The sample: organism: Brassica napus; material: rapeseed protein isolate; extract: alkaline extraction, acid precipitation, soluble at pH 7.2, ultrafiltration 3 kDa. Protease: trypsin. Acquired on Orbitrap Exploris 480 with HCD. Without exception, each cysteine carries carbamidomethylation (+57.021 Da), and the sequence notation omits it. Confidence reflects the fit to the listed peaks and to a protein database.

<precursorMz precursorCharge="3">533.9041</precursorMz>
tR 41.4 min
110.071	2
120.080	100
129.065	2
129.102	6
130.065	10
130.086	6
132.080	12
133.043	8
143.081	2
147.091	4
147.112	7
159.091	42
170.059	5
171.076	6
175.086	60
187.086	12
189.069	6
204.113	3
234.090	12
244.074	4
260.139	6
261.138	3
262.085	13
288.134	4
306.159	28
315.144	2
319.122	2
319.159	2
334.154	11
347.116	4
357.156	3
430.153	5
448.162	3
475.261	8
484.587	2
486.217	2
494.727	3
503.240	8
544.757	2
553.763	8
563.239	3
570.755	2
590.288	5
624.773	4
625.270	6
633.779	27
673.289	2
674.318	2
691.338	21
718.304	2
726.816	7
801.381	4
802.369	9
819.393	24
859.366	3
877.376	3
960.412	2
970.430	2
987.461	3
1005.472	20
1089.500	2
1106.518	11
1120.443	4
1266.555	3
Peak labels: 147.112 is y1, 319.159 is y3, 475.261 is y4, 590.288 is y5, 691.338 is y6, 819.393 is y7, 1005.472 is y8, 503.240 is y8 2+, 1106.518 is y9, 553.763 is y9 2+, 1266.555 is y10, 633.779 is y10 2+, 726.816 is y11 2+, 334.154 is b2, 129.102 is y1-H2O, 130.086 is y1-NH3, 801.381 is y7-H2O, 802.369 is y7-NH3, 987.461 is y8-H2O, 494.727 is y8-NH3 2+, 1089.500 is y9-NH3, 544.757 is y9-H2O 2+, 624.773 is y10-H2O 2+, 625.270 is y10-NH3 2+, 306.159 is a2, 234.090 is internal-CT-CO, 244.074 is internal-CT-H2O, 260.139 is internal-TW-CO, 262.085 is internal-CT, 288.134 is internal-TW, 315.144 is internal-WQ, 319.122 is internal-WC-CO, 347.116 is internal-WC, 430.153 is internal-WCT-H2O, 448.162 is internal-WCT, 120.080 is imm F, 133.043 is imm C(cam), 159.091 is imm W
Sequences that fit: {"FWCTWQTDRGDK": "firm"}
Modified residues: only the fixed ones | Theoretical neutral mass: 1598.6936 Da | Backbone bonds with an ion: 10 of 11 | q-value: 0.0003 | Stretches of unproven order: G10-D11